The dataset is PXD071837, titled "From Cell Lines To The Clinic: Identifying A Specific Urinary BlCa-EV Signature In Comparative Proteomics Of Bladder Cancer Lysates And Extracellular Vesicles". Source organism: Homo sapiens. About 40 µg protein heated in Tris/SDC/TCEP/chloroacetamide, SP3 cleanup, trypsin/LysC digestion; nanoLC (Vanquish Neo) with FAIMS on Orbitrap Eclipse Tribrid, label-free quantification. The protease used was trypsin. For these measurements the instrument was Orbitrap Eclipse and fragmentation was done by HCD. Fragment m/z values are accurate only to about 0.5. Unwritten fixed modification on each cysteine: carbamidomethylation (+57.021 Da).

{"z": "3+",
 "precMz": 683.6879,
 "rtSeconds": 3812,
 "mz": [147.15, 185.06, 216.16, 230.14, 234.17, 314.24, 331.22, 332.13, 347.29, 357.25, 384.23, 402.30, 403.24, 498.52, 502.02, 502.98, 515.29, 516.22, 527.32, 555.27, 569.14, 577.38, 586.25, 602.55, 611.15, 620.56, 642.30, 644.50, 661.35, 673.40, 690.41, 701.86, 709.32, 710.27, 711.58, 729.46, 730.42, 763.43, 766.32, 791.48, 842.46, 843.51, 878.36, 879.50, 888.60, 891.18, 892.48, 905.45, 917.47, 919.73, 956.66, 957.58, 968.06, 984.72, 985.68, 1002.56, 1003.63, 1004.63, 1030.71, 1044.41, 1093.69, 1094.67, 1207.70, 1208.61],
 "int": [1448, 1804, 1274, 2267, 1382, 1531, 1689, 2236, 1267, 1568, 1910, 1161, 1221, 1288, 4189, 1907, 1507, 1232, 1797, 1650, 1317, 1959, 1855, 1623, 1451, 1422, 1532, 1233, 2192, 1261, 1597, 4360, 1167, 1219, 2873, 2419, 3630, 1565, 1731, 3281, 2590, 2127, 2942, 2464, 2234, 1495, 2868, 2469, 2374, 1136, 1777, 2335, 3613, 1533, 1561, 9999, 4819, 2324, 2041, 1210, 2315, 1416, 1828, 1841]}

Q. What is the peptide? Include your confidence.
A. {"RTPSLSSLNSQDSSIEISK": "very strong, 99%"}

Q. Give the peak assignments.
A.
ion	m/z
y_1	147.15
y_2	234.17
y_3	347.29
y_7	763.43
y_8	878.36
y_10	1093.69
y_11	1207.70
b_5	555.27
b_6	642.30
b_7	729.46
b_8	842.46
b_9	956.66
b_11++	586.25
y_2-H2O	216.16
b_11-H2O++	577.38
a_2	230.14
y_10 13C	1094.67

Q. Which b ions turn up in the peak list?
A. b5, b6, b7, b8, b9 and b11.